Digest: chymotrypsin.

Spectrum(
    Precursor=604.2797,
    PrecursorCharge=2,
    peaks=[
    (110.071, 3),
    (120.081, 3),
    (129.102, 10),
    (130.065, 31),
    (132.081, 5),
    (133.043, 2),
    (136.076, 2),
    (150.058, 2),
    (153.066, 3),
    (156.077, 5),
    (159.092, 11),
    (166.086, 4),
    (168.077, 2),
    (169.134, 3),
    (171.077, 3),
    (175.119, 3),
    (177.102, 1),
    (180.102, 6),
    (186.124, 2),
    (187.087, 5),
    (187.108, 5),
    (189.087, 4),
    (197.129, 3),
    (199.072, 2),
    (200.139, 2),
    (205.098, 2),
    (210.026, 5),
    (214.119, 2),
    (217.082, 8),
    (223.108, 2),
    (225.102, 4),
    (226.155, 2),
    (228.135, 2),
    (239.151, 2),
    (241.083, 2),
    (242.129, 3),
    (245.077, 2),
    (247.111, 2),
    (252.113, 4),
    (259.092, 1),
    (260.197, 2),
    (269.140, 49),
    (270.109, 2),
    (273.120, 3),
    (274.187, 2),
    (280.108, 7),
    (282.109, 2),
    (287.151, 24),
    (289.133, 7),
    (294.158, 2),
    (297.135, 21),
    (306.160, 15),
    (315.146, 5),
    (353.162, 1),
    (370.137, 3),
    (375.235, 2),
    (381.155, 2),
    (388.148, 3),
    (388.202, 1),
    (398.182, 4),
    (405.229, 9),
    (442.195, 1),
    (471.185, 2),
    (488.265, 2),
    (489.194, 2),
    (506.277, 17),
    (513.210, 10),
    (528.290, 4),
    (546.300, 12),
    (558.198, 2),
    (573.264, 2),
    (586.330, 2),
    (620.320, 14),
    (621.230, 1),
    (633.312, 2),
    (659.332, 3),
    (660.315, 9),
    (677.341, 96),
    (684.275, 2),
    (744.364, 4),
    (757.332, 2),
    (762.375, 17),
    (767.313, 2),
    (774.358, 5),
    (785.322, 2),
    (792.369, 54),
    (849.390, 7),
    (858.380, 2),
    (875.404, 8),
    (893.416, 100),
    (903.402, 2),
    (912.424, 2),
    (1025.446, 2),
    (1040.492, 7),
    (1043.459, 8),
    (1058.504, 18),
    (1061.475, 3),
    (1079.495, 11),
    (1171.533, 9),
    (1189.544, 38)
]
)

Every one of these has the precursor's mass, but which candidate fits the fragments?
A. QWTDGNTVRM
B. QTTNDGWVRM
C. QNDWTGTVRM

QWTDGNTVRM, labeled A.

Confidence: confident
Labelled peaks:
| m/z | ion |
|---|---|
| 893.416 | y8 |
| 677.341 | y6 |
| 792.369 | y7 |
| 287.151 | a2 |
| 297.135 | b2-H2O |
| 1058.504 | b9 |
| 506.277 | y4 |
| 306.160 | y2 |
| 620.320 | y5 |
| 1079.495 | y9 |
| 159.092 | imm W |
| 513.210 | b4-H2O |
| 405.229 | y3 |
| 660.315 | y6-NH3 |
| 217.082 | int TD |
| 875.404 | y8-H2O |
| 289.133 | y2-NH3 |
| 1040.492 | b9-H2O |
| 315.146 | b2 |
| 774.358 | y7-H2O |
| 189.087 | int TD-CO |
| 398.182 | b3-H2O |
| 659.332 | y6-H2O |
| 388.148 | int TDGN |
| 273.120 | int GNT |
| 684.275 | b6-H2O |
| 785.322 | b7-H2O |
| 150.058 | y1 |
| 199.072 | int TD-H2O |
| 488.265 | y4-H2O |
| 388.202 | a3 |